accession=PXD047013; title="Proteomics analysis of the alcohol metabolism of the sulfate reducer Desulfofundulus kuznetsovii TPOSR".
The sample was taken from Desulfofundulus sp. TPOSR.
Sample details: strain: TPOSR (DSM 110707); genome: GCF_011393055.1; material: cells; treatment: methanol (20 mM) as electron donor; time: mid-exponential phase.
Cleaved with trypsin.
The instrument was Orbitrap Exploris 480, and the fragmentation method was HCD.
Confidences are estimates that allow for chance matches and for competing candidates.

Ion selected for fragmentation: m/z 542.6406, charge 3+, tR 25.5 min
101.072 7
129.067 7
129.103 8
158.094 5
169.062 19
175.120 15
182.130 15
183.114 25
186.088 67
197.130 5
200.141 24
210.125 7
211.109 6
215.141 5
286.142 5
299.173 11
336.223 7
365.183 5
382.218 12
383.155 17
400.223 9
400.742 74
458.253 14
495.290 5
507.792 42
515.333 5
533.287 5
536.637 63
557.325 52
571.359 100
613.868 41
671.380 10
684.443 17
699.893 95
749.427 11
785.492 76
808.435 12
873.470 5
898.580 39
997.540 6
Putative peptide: QVGDLVVDERGIAVR [0.99]
Modifications: none | Chemical formula: C69H120N22O23 | Bonds covered: 11 of 14 | Protein match: Putative pyruvate formate lyase activating enzyme (SAMN02745219_02347, A0A1M6IJB3) | Measured neutral mass: 1624.900 Da | Order not shown by the fragments: G11-V14
Ion assignments:
a1: 101.072
y1-NH3: 158.094
y1: 175.120
a2: 200.141
b2-H2O: 210.125
b2-NH3: 211.109
internal GDL: 286.142
y6^2: 336.223
b4-NH3: 383.155
y7^2: 400.742
y8^2: 458.253
y9^2: 507.792
y5: 515.333
precursor-H2O^3: 536.637
y10^2: 557.325
y11^2: 613.868
y12^2: 671.380
y13^2: 699.893
y14^2: 749.427
y9-NH3: 997.540